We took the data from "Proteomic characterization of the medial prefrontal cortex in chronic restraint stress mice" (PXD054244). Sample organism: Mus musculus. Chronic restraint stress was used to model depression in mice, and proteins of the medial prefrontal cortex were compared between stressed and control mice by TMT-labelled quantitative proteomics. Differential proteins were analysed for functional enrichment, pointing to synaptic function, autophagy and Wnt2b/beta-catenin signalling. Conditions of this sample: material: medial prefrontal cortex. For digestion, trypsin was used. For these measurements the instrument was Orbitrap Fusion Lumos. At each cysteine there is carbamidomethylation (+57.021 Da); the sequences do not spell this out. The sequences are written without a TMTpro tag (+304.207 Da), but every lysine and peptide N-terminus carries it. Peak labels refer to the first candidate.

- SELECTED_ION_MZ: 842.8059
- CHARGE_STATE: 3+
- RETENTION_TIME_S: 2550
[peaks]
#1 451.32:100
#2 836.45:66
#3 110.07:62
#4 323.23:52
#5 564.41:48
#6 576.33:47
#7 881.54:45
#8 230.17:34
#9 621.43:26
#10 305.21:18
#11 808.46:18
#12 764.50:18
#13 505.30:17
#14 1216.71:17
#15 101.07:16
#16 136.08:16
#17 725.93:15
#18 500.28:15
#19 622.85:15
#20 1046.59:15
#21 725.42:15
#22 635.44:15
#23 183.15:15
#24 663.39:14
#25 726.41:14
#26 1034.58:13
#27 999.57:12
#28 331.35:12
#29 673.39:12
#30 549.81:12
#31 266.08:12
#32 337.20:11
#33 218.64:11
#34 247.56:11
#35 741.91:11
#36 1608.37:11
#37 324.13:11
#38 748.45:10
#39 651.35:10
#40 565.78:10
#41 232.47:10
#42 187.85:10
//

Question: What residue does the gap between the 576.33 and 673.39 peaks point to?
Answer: The spacing of 97.06 matches proline (P), whose residue mass is 97.05.

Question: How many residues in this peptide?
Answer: 17 residues.

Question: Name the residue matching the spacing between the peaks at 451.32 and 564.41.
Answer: Subtraction gives 113.09, which matches the residue mass of leucine or isoleucine (L/I) (113.08).

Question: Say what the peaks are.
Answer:
451.32,y1 +K
564.41,y2 +I
621.43,y3 +G
881.54,y5 +PY
505.30,b2 +EA
576.33,b3 +A
673.39,b4 +P
836.45,b5 +Y
1046.59,b7 +PL
1216.71,b9 +IG
741.91,b11++ +HE
808.46,a5
324.13,int GHE
110.07,immonium H
136.08,immonium Y
305.21,whole tag

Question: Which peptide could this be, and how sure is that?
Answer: EAAPYPLIGHEYPYGIK
Certainty: 99%

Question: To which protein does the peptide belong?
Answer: Rho GTPase-activating protein 20 (Arhgap20, Q6IFT4), residues 251 to 267.